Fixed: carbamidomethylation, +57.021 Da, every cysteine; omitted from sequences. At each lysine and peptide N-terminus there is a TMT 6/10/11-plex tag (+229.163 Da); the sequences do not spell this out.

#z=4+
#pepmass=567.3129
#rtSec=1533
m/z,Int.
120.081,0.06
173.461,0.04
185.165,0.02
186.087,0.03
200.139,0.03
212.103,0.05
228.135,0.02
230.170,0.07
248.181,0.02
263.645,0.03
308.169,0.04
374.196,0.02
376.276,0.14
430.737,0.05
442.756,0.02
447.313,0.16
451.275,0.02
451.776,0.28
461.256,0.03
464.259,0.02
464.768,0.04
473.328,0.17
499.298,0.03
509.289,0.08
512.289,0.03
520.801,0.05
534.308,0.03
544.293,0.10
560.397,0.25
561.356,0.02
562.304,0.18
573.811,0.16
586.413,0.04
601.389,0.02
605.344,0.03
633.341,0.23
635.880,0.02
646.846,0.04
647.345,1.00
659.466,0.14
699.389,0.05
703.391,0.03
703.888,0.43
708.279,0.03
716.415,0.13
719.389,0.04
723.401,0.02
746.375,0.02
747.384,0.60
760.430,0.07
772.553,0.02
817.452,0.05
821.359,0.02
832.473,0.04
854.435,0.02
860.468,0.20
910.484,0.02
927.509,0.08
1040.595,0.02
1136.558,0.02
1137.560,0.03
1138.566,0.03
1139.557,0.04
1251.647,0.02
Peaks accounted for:
120.081: F immonium
186.087: int(AN)
200.139: int(NL-28)
228.135: int(NL)
230.170: whole tag
376.276: y1
451.776: y5^2
461.256: b3
473.328: y2
509.289: y6^2
534.308: a4
544.293: b4-18
562.304: b4
573.811: y7^2
586.413: y3
605.344: a5
633.341: b5
647.345: y8^2
703.888: y9^2
719.389: a6
747.384: b6
760.430: y10^2
817.452: y11^2
832.473: a7
860.468: b7
Best candidate: GSSTANLIFEDCRIPK
Conf.: confident, 99%
Mods: only the fixed ones | Elemental formula: C93[13C]8H166N24[15N]2O30S | Error: +1.4 ppm | Intensity explained: 71% | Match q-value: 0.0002 | From protein: Short-chain specific acyl-CoA dehydrogenase, mitochondrial (ACADS, P16219) | Residues: 235-250 | Taxon: Homo sapiens | Residues the ladder does not order: G1-S3, C12-R13

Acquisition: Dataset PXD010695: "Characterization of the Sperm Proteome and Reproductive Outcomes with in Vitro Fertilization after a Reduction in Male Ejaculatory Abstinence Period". In terms of species, the sample is from Homo sapiens. Experimental condition: material: sperm from semen; clinical group: normal. Proteins were cut into peptides with trypsin. How were the spectra acquired? On Orbitrap Fusion, using HCD.